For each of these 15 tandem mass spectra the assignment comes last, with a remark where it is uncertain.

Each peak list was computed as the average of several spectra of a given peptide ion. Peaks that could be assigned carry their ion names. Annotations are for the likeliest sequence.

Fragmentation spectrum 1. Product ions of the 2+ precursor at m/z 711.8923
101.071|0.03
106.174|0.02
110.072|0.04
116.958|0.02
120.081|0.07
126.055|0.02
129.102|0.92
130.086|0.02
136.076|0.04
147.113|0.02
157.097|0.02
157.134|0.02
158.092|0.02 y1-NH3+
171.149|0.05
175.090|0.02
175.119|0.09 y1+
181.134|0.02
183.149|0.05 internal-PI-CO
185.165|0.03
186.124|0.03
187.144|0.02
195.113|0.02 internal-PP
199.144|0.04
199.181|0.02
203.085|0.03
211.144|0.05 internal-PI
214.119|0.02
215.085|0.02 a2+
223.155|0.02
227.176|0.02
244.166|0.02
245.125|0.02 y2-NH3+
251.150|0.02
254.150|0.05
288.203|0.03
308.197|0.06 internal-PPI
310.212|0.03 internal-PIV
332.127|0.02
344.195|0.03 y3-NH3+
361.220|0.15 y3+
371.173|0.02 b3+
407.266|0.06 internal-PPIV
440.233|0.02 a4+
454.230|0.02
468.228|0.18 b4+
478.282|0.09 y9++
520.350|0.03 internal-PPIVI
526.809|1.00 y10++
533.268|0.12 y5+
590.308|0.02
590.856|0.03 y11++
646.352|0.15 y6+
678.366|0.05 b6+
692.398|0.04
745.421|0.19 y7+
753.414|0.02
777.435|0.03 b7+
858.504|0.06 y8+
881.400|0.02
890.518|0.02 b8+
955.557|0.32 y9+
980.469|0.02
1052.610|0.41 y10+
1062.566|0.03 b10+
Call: C[Pyro-carbamidomethyl]VKPPIVIGDVSR
Certainty: 0.99

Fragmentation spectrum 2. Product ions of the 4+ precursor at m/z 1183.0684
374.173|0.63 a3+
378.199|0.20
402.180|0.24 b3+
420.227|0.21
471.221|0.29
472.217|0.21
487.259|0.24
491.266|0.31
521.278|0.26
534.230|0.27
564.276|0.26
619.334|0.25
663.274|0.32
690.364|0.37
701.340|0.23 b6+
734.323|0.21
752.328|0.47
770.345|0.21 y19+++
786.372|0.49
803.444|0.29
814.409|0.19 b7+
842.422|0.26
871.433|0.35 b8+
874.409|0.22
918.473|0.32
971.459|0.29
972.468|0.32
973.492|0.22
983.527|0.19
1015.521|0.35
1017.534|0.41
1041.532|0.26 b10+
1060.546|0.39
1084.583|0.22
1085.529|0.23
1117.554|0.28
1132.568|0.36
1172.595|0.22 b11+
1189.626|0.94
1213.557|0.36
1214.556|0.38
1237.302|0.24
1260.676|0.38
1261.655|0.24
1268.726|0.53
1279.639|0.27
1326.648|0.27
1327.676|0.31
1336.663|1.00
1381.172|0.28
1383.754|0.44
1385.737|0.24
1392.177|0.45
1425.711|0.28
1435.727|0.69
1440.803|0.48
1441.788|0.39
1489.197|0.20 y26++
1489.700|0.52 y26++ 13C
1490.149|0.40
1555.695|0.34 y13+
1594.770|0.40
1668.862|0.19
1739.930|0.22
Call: C[Carbamidomethyl]QLLADLGVAMLEQPLPAQDDAALENFIHPLPIC[Carbamidomethyl]ADESC[Carbamidomethyl]HTR
Certainty: 0.60
Close rivals: none of these, probability 0.40

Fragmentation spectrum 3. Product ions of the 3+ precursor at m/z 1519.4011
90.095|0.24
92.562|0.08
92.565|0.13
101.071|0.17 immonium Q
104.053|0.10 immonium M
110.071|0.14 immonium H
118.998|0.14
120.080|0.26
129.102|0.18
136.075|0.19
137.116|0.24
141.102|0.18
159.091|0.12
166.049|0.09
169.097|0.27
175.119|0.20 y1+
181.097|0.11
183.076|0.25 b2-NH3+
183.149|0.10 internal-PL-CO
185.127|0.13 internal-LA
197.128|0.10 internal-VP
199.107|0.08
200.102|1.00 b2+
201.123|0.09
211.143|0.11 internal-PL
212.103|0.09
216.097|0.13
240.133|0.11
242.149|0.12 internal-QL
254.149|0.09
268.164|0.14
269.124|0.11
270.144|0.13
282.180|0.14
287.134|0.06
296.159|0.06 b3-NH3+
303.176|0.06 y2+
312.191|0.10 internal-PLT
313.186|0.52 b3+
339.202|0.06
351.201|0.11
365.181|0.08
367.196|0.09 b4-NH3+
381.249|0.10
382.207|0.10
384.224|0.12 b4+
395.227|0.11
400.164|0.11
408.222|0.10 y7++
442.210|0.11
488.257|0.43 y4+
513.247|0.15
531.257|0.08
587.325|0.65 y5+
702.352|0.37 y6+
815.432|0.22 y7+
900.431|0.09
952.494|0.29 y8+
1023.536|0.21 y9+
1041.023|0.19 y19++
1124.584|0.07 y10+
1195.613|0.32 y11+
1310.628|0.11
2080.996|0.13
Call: AQLASMGLN[Deamidated]TASVAGMNLLADDAC[Carbamidomethyl]VPLTTMVQDATAHLDVGQQR
Certainty: 0.50
Close rivals: AQLASMGLNTASVAGMN[Deamidated]LLADDAC[Carbamidomethyl]VPLTTMVQDATAHLDVGQQR, probability 0.35
The site of the modification is ambiguous.

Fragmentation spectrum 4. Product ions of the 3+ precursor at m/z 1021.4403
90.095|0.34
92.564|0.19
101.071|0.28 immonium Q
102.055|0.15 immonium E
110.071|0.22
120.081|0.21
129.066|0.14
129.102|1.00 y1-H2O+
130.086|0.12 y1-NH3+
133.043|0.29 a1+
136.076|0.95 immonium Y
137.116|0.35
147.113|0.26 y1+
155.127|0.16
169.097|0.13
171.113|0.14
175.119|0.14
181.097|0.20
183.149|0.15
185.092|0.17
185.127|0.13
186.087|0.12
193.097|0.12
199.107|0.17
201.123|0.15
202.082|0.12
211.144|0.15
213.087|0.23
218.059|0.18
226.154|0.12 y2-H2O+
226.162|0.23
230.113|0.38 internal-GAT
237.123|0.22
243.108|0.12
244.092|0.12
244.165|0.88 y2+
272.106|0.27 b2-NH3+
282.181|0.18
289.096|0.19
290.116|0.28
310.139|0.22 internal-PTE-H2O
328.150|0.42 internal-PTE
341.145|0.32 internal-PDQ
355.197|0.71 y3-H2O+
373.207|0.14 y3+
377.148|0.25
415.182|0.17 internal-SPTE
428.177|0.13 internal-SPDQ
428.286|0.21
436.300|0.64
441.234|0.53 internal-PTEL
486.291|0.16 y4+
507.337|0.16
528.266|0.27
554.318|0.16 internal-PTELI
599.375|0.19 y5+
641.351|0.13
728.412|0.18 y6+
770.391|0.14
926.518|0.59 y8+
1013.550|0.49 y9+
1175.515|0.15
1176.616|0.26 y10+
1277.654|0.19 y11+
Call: C[Carbamidomethyl]KSPDQYGDN[Deamidated]C[Carbamidomethyl]EVCGATYSPTELIEPK
Certainty: 0.90

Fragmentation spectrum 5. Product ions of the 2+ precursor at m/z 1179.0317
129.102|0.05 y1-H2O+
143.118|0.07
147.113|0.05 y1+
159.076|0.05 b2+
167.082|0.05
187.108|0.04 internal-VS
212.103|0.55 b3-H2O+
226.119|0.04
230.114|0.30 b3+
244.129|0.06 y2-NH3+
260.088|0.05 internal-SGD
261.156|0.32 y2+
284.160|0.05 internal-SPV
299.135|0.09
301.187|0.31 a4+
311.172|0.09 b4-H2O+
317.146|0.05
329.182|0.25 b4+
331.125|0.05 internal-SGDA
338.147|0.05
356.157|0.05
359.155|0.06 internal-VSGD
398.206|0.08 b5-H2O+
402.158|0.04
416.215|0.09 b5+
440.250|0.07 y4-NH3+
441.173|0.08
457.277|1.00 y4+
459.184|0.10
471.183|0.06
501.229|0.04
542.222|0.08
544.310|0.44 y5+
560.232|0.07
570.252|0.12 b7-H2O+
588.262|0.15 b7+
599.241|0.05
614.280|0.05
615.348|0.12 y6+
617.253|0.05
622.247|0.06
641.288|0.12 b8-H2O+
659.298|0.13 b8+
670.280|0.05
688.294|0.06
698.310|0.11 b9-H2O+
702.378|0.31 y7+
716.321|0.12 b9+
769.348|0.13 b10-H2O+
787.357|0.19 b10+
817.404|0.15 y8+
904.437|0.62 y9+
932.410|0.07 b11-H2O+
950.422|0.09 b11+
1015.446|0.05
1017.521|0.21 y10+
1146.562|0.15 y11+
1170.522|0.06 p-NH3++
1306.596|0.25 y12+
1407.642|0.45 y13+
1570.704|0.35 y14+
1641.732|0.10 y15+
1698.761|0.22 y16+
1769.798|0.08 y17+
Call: ASAVSGDAGAYTC[Carbamidomethyl]EISDSASPVNK
Certainty: 0.99

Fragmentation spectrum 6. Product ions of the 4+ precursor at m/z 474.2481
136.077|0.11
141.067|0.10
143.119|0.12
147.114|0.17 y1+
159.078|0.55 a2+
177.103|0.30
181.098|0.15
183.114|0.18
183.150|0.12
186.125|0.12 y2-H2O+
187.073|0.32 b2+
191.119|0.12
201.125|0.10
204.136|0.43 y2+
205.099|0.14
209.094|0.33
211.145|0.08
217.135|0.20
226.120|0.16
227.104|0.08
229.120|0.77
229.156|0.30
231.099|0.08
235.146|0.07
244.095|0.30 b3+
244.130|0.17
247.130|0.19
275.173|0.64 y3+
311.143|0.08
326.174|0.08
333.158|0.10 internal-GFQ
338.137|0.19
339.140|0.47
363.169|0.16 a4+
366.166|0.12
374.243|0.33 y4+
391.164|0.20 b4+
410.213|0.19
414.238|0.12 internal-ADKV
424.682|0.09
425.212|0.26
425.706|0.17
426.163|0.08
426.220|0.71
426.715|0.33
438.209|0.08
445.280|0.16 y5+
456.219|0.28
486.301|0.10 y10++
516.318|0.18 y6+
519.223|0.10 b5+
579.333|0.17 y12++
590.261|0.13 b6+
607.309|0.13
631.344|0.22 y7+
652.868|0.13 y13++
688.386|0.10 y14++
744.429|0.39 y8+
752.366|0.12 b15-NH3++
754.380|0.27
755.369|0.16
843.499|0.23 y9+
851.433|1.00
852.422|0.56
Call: DAGFQAFADKVLDAAVAGK
Certainty: 0.99

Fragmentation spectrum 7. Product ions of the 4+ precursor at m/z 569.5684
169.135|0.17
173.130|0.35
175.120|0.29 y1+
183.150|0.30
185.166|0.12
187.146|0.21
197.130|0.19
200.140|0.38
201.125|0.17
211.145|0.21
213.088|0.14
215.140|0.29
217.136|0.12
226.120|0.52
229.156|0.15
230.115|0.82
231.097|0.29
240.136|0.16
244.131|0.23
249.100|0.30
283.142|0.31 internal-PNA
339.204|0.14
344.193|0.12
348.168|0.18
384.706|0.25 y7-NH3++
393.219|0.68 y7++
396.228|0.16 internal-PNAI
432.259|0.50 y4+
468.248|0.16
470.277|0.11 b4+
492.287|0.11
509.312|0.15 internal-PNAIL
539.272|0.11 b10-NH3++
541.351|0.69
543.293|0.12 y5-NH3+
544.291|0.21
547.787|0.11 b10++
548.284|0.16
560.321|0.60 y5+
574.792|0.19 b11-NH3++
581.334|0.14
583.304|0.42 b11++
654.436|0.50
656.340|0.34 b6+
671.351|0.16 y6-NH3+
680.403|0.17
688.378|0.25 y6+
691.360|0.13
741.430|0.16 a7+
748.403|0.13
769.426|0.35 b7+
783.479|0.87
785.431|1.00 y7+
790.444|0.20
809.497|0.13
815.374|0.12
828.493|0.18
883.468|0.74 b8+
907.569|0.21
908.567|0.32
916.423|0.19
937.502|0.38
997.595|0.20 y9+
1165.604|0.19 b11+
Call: ARLEEGLNPNAILVPQQGVTR
Certainty: 0.99

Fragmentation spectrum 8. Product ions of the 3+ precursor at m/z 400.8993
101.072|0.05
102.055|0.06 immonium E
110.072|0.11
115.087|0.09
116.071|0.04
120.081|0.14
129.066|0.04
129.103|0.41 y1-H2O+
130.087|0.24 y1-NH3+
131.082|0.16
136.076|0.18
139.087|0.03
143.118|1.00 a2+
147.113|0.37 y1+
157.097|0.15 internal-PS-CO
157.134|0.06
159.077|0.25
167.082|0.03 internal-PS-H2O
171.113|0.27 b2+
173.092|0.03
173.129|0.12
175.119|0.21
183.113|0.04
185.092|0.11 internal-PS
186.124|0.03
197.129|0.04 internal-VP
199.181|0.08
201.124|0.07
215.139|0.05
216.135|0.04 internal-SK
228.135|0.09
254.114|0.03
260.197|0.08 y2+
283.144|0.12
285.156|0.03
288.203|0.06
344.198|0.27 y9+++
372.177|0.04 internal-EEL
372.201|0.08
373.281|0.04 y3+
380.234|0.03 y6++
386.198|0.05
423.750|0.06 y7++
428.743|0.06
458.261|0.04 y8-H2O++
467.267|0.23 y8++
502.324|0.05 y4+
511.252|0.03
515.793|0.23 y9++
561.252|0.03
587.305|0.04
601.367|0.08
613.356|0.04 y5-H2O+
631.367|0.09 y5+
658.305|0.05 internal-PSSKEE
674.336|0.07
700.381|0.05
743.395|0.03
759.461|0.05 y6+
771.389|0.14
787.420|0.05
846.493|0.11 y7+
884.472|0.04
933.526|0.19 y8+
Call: AVPSSKEELIK
Certainty: 0.99

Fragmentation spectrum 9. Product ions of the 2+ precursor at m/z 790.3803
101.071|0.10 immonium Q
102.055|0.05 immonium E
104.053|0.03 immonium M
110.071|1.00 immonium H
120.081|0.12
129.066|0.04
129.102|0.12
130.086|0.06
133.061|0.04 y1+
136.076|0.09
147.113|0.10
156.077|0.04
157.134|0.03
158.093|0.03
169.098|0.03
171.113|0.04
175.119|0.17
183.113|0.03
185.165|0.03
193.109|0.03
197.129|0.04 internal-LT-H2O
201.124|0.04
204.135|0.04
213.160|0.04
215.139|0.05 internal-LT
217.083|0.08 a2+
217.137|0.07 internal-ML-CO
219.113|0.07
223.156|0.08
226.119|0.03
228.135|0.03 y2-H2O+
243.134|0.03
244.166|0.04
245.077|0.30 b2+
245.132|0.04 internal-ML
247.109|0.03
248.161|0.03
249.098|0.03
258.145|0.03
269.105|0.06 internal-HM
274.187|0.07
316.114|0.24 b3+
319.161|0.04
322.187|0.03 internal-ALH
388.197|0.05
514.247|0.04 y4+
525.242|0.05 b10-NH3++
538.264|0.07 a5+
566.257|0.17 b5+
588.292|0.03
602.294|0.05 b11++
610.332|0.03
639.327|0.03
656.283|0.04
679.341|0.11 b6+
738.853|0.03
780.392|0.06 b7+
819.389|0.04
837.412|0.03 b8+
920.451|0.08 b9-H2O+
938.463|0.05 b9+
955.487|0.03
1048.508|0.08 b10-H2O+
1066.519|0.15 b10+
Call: DEALHLTGTQHMLN
Certainty: 0.99

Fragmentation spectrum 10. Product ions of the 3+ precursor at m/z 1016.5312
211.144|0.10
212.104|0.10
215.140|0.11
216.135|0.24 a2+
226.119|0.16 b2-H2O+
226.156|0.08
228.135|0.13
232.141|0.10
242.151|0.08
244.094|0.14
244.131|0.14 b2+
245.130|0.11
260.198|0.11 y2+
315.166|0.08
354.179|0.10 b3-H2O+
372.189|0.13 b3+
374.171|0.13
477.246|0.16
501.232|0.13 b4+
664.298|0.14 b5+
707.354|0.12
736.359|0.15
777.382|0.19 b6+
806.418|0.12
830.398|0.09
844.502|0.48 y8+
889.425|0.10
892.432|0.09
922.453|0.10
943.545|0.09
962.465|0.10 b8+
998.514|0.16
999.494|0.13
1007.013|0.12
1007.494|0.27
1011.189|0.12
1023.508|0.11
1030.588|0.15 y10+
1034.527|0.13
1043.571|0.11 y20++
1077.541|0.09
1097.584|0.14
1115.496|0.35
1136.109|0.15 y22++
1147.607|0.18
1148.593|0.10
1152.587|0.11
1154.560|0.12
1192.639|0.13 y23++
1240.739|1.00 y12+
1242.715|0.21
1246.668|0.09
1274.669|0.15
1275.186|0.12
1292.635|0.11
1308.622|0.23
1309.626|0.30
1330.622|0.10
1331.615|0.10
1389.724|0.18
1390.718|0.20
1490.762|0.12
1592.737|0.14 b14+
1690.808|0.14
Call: DKQEYLNAGMDDVLSKPLSVPALTAMIK
Certainty: 0.90

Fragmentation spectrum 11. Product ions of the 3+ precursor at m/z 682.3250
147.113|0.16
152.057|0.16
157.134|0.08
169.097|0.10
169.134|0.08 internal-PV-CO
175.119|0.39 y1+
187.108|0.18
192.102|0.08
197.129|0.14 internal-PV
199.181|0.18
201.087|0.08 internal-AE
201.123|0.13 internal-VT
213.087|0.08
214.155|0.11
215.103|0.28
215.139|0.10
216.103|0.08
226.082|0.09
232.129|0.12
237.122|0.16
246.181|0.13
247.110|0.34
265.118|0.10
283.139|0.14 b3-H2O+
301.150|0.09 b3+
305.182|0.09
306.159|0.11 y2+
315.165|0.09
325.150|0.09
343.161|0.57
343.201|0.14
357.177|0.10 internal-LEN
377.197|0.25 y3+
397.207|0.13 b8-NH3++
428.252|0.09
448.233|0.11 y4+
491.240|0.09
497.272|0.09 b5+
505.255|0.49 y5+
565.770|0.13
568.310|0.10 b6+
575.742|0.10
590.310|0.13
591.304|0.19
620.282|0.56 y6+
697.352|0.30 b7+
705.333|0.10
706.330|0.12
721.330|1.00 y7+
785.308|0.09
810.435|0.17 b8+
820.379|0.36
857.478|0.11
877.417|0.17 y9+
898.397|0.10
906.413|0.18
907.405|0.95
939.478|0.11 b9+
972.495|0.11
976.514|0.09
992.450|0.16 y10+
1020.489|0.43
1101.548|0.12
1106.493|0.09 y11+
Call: DGKPVAELENN[Deamidated]GVTN[Deamidated]GAAMR
Certainty: 0.95

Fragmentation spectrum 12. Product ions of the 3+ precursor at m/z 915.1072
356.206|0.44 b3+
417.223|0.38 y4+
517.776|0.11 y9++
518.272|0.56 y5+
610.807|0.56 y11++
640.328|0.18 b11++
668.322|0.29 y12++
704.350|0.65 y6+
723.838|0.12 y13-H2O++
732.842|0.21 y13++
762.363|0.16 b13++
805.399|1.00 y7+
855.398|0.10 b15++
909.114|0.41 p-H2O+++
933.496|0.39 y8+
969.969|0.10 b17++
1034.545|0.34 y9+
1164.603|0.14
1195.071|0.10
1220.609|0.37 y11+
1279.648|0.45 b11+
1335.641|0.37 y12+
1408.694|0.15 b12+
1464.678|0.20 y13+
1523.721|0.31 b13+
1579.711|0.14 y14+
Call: AQRPAKYSYVDEN[Deamidated]GETKTWTGQGR
Certainty: 0.90

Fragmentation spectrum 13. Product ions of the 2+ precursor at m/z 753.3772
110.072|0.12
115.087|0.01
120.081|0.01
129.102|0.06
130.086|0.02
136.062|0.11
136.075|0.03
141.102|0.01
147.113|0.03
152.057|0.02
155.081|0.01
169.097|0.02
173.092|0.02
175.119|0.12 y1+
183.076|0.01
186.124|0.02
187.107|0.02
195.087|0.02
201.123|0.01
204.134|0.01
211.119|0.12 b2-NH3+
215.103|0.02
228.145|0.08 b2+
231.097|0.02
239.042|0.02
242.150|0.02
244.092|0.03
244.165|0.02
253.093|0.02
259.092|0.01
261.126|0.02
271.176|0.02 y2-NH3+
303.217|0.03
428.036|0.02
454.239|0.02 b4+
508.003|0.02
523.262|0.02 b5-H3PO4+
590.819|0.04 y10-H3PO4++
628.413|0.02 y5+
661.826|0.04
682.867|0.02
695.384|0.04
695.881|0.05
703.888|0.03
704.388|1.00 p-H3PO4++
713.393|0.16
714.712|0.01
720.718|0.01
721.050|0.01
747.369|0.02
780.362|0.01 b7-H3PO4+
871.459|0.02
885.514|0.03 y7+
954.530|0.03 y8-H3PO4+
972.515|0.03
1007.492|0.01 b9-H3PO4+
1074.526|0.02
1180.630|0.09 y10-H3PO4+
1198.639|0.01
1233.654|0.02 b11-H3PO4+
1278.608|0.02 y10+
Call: ARPES[Phospho]QELNILR
Certainty: 0.99

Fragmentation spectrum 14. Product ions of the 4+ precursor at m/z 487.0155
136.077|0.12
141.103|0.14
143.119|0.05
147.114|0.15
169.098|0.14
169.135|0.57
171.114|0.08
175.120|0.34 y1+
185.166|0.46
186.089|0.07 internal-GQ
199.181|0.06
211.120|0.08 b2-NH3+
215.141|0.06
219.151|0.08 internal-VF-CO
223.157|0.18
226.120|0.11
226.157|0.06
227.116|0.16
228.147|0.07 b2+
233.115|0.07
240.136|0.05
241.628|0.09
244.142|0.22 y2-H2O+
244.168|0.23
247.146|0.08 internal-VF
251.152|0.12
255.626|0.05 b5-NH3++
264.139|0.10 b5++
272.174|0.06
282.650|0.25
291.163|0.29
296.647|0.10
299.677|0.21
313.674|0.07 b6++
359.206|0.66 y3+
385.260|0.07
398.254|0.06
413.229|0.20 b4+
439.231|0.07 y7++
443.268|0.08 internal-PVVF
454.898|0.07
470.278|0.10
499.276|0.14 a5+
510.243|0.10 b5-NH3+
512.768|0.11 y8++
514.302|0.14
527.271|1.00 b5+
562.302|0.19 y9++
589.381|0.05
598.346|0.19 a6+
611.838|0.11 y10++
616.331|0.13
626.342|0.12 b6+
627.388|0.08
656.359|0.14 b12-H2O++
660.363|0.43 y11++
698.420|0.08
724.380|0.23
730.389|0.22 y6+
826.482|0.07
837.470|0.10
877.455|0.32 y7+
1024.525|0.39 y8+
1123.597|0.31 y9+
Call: ARGQNVPVVFFNKEPSR
Certainty: 0.99

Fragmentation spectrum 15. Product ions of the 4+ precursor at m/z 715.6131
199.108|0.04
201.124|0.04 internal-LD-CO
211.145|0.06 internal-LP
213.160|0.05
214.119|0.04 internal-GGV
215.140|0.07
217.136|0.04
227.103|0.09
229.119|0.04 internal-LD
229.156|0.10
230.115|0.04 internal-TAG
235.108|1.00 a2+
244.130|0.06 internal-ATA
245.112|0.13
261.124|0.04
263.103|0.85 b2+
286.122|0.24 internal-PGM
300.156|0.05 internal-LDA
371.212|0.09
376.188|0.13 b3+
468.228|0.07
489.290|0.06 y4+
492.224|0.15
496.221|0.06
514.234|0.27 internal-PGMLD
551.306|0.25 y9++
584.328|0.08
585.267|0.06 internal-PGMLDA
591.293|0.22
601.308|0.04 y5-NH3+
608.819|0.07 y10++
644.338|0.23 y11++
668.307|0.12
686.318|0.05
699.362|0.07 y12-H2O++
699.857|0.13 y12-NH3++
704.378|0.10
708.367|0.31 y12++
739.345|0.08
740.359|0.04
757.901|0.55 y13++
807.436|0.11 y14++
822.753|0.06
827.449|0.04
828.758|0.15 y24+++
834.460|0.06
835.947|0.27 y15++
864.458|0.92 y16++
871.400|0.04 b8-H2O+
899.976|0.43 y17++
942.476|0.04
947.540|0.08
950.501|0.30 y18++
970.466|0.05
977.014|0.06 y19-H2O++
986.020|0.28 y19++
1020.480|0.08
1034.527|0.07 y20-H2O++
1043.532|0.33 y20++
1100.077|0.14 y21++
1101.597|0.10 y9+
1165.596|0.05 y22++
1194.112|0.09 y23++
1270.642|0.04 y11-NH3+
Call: DFLPGMLDATAGGVVQADEQLLESARR
Certainty: 0.99

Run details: Taxonomy: Escherichia coli. Precursors were fragmented using HCD.